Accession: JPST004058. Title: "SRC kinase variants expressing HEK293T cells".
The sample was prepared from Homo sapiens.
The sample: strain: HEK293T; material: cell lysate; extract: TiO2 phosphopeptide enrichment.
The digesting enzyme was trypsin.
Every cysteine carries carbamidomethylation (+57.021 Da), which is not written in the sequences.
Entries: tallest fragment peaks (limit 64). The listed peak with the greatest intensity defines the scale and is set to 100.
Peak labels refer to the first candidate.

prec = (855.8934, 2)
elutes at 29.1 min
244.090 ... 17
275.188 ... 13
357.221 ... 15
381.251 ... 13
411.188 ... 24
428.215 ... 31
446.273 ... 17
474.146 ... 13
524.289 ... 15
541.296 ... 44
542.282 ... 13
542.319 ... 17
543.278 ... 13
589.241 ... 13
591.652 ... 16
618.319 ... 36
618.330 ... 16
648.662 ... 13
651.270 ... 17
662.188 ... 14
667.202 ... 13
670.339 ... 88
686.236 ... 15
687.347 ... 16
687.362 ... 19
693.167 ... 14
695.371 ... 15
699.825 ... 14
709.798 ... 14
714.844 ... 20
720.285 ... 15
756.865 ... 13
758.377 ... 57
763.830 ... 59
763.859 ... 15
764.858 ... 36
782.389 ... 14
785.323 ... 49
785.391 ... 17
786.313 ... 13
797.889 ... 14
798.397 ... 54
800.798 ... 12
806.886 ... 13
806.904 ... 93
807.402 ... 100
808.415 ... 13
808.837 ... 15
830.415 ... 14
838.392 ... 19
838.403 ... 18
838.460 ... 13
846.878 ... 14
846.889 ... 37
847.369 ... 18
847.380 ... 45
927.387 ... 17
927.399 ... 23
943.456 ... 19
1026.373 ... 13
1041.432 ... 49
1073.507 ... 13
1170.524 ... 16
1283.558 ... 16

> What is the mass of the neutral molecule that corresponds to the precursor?
Applying (m/z − 1.00728) × 2 yields 1709.772 Da.

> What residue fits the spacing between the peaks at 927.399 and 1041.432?
The gap is 114.033, which matches asparagine (N), residue mass 114.043.

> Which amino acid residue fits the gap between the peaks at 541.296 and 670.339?
A difference of 129.043 is observed; it matches glutamate (E), residue mass 129.043.

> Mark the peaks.
446.273 y4, 618.319 y6 +GD, 785.323 y7 +S[+79.9663], 927.399 y9 +AA, 1041.432 y10 +N, 1283.558 y12 +LE, 763.830 y14++ +QD, 428.215 b4, 541.296 b5 +L, 670.339 b6 +E, 357.221 y3-H2O, 543.278 y5-H2O, 687.347 y7-H3PO4, 758.377 y8-H3PO4, 943.456 y10-H3PO4, 714.844 y14-H3PO4++, 411.188 b4-NH3, 838.392 b8-NH3, 806.904 prec-H3PO4++, 846.878 prec-H2O++, 847.380 prec-NH3++, 807.402 prec-H3PO4++ isotope

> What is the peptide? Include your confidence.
{"ALQDLENAAS[+79.9663]GDATVR": 0.99}

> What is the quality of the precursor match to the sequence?
Error +5.9 ppm vs. calculated m/z 855.8884.